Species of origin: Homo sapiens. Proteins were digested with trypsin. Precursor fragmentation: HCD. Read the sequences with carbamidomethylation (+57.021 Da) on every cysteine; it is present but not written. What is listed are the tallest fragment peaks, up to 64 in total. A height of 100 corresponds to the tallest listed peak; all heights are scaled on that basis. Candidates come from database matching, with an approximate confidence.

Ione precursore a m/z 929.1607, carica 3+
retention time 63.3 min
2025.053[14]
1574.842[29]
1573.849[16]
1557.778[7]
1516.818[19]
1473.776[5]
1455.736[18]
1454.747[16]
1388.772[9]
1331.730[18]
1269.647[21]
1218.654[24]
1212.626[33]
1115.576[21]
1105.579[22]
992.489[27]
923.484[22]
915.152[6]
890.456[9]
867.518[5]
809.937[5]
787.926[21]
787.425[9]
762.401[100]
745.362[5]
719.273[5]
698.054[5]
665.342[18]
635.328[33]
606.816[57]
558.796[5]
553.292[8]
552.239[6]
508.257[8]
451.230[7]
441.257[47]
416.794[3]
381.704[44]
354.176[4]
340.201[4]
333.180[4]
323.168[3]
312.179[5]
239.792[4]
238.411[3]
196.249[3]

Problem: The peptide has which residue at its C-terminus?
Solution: Residue: arginine (R).

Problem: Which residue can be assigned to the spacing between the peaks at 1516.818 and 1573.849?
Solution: Measured gap 57.031 versus residue mass 57.021: a match to glycine (G).

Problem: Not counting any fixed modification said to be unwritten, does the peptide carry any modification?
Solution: Yes, this peptide carries carbamylation on the N-terminus.

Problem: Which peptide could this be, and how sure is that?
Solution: [Carbamyl]-GALRPGNGPEILLGQGPPQQPPQQHR (99%)

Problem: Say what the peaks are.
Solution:
312.179,y2
333.180,y5^2+
354.176,int. PQQ
381.704,y6^2+
441.257,b4
451.230,int. PPQQ
552.239,int. PGNGPE
553.292,b11^2+
606.816,y10^2+
635.328,y11^2+
665.342,y5
745.362,y6-NH3
762.401,y6
787.425,b16^2+
890.456,y7
923.484,precursor-NH3^3+
992.489,b10
1105.579,b11
1115.576,y9
1212.626,y10
1218.654,b12
1269.647,y11
1331.730,b13
1388.772,b14
1454.747,y13
1516.818,b15
1573.849,b16
1574.842,b16 M+1